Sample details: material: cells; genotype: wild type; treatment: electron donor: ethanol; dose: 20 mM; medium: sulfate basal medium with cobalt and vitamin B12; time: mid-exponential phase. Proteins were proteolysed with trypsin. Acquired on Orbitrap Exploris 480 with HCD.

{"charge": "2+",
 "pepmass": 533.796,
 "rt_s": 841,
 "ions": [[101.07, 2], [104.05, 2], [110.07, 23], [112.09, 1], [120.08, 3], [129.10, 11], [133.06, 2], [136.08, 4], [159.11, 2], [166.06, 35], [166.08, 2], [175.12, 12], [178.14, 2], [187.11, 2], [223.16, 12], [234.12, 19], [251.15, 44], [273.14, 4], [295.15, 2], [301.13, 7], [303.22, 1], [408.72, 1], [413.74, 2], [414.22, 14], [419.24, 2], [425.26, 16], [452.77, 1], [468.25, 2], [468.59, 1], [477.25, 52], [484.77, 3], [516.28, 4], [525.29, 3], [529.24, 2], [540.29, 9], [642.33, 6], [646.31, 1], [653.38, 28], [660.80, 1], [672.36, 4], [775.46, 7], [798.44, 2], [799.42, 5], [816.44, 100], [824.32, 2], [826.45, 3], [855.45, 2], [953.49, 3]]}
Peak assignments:
mz,ion
175.12,y1+ +R
425.26,y3+ +LH
540.29,y4+ +D
653.38,y5+ +I
816.44,y6+ +Y
408.72,y6++
953.49,y7+ +H
477.25,y7++
251.15,b2+ +IH
414.22,b3+ +Y
642.33,b5+ +ID
295.15,y2-NH3+
799.42,y6-NH3+
468.25,y7-H2O++
223.16,a2+
273.14,internal HY-CO
301.13,internal HY
529.24,internal HYID
110.07,immonium H
112.09,immonium R-NH3
136.08,immonium Y
Proposed peptides:
  IHYIDLHR, 0.99
Modifications: none
Chemical formula: C49H75N15O12
Theoretical neutral mass: 1065.5720 Da
Backbone bonds with an ion: 6 of 7
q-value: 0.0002
Observed mass: 1065.577 Da
Stretches of unproven order: L6-H7